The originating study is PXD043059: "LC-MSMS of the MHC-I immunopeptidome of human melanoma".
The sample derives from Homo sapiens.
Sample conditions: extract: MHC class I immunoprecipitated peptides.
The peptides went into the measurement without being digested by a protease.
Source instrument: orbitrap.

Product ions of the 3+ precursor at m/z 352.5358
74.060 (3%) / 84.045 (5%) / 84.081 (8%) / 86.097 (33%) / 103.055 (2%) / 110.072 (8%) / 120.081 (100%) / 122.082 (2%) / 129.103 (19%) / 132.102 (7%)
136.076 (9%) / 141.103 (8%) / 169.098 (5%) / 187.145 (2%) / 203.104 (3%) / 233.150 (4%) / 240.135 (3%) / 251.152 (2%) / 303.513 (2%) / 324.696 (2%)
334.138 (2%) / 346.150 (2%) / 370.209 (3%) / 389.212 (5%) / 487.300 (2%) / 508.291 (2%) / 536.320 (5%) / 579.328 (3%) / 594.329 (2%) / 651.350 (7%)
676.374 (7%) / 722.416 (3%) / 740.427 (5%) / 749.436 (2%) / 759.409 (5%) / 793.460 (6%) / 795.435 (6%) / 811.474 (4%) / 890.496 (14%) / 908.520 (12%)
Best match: FPAKELHTI (0.99)
Elemental formula: C50H78N12O13; Calculated monoisotopic mass: 1054.5811 Da; Precursor error: +4.2 ppm; Bond coverage: 6 of 8; Measured neutral mass: 1054.586 Da
Peak identities: 120.081 = imm F; 86.097 = imm L/I; 908.520 = y(8); 84.081 = imm K-NH3; 141.103 = int. PA-CO; 110.072 = imm H; 676.374 = int. PAKELH; 132.102 = y(1); 793.460 = y(7)-H2O; 169.098 = int. PA; 84.045 = imm E-H2O; 740.427 = y(6); 233.150 = y(2); 811.474 = y(7); 74.060 = imm T; 722.416 = y(6)-H2O; 370.209 = y(3); 303.513 = y(8)^3+; 508.291 = int. KELH; 251.152 = int. LH; 594.329 = y(5)-H2O